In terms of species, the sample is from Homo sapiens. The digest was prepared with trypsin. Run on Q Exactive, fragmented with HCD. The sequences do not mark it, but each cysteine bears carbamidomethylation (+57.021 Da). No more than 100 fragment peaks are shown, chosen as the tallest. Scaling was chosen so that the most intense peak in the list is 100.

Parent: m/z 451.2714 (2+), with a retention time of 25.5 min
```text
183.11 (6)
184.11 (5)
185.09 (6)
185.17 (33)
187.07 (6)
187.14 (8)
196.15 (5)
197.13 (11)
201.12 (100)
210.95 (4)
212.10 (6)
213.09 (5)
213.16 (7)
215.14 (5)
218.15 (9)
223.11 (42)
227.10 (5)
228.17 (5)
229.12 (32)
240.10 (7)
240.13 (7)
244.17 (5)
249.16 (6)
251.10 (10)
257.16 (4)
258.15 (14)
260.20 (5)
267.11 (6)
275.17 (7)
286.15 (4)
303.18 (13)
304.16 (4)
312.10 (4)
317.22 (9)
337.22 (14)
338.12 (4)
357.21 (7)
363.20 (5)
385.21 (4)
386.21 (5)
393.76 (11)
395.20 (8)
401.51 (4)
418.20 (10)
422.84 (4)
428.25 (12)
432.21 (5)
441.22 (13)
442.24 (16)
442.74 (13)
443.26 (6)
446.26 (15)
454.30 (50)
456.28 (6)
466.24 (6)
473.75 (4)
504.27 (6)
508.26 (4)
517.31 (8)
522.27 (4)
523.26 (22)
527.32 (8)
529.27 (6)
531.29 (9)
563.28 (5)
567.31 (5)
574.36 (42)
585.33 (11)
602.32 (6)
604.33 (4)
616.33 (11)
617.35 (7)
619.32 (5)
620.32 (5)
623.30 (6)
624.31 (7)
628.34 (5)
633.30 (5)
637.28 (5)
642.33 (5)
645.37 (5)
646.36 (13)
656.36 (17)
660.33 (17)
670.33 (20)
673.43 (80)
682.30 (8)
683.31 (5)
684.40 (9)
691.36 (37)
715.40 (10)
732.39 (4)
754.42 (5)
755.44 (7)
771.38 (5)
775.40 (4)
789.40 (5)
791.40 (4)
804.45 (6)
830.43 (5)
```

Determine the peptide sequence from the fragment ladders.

For precursor m/z 451.2714 and charge 2+: neutral mass 900.528 Da.

Beginning at water plus a proton (19.018), read the y ions from the C-terminus:
y2 218.15: +199.13 = perhaps A + K (order unknown)
y3 317.22: +99.07 = V
y4 446.26: +129.04 = E
y5 574.36: +128.10 = K
y6 673.43: +99.07 = V
Whole peptide (MH+) minus the last y ion: 228.11 = perhaps D + L/I, or E + V, or M + P, or N + N (order unknown)

Take a proton (1.007) as the start and read the b series from the N-terminus:
b2 229.12: +228.11 = perhaps D + L/I, or E + V, or M + P (order unknown)
b4 456.28: +227.16 = perhaps K + V (order unknown)
b5 585.33: +129.05 = E
b7 755.44: +170.11 = perhaps A + V, or G + L/I (order unknown)
Subtracting water and the last b ion from MH+: 128.08 = K

Joining the ladders at b 755.44 and y 218.15: 71.05 = A

The steps fix [228.11]VKEVAK, where a mass stands for residues that they leave open.

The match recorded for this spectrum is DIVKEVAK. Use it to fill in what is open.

The gap of 228.11 is DI, calculated 228.111.
Peptide mass: 900.528 Da (calculated).

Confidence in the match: confident
What each peak is: {"a2": 201.12, "y2": 218.15, "b2": 229.12, "y3": 317.22, "y6++": 337.22, "int. VKE": 357.21, "y7++": 393.76, "y4-H2O": 428.25, "y4": 446.26, "b4": 456.28, "b5-H2O": 567.31, "y5": 574.36, "b5": 585.33, "y6": 673.43, "b7": 755.44}